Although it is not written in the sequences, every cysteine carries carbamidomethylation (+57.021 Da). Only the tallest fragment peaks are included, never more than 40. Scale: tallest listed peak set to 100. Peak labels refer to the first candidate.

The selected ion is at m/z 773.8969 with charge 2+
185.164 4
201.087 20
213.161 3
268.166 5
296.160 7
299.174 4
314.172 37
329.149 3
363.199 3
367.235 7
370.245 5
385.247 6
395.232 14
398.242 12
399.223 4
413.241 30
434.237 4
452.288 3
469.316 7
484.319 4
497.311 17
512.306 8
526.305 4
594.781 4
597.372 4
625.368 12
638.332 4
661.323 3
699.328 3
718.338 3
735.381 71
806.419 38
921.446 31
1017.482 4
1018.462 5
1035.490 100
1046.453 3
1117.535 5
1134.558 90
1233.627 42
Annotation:
363.199	y3
434.237	y4
638.332	y6
735.381	y7
806.419	y8
921.446	y9
1035.490	y10
1134.558	y11
1233.627	y12
201.087	b2
314.172	b3
413.241	b4
512.306	b5
1017.482	y10-H2O
1018.462	y10-NH3
1117.535	y11-NH3
296.160	b3-H2O
395.232	b4-H2O
385.247	a4
185.164	internal-IV-CO
213.161	internal-IV
329.149	internal-VND
Rank 1: EAIVVNDAPGFATSR (99%)
Mods: none
Molecular formula: C67H107N19O23
Calculated mass: 1545.7787 Da
Bonds covered: 10 of 14
From protein: 3-hydroxybutyryl-CoA dehydrogenase (fadB23, A0A0D8FX34)
Residues: 163-177
Organism: Ferrimicrobium acidiphilum
Neutral mass: 1545.779 Da
Order taken from the database: E1-A2, G10-F11, T13-R15

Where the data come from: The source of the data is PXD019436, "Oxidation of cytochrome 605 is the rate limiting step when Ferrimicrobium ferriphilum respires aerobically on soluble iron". The origin of the sample is Ferrimicrobium acidiphilum DSM 19497. Experimental condition: strain: DSM 19497; material: cells. Proteolytic enzyme: trypsin. Mass spectrometer: Orbitrap Fusion. Fragmentation method: HCD.